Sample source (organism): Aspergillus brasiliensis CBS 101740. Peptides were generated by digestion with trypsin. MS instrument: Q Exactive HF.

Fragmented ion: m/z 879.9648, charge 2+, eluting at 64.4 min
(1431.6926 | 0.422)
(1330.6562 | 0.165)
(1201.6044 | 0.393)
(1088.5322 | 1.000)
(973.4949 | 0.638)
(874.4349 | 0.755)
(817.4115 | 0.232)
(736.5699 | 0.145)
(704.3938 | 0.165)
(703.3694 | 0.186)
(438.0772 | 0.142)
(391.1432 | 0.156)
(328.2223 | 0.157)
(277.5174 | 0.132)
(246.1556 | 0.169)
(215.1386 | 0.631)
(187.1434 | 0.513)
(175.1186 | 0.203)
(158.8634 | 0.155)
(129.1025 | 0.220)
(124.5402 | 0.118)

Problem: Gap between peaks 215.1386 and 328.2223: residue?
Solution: Difference 113.0837, in line with leucine or isoleucine (L/I) (residue mass 113.0841).

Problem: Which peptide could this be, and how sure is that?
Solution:
* TLLTEIDVGNGQTELR (0.99)

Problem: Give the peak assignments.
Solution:
| m/z | ion |
|---|---|
| 175.1186 | y1 |
| 703.3694 | y6 |
| 817.4115 | y7 |
| 874.4349 | y8 |
| 973.4949 | y9 |
| 1088.5322 | y10 |
| 1201.6044 | y11 |
| 1330.6562 | y12 |
| 1431.6926 | y13 |
| 215.1386 | b2 |
| 328.2223 | b3 |
| 187.1434 | a2 |

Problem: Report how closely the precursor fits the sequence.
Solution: The calculated m/z is 879.9652, so the error is -0.5 ppm.

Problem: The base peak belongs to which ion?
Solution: The ion y10 gives the peak at m/z 1088.5322; it corresponds to the last 10 residues (DVGNGQTELR), charge 1+.

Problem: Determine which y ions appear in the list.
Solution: y1, y6, y7, y8, y9, y10, y11, y12 and y13.